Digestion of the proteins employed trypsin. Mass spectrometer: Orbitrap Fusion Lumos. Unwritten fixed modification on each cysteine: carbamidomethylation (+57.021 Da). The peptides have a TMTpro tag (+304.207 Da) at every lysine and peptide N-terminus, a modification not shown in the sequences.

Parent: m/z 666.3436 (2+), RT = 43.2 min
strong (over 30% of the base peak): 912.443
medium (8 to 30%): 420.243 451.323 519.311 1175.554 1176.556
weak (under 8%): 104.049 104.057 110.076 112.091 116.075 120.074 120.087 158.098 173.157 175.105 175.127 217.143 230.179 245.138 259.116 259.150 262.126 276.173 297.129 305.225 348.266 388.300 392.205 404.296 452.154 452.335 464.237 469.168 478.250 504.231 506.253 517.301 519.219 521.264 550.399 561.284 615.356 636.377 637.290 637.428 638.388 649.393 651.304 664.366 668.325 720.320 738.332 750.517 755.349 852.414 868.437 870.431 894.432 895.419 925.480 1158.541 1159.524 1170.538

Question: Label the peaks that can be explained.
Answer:
276.173 y2
464.237 y4
668.325 y6
912.443 y8
420.243 b1
517.301 b2
664.366 b3
925.480 b6
504.231 y5-NH3
651.304 y6-NH3
894.432 y8-H2O
895.419 y8-NH3
636.377 a3

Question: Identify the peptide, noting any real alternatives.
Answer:
- DPFFGGMTR - 95%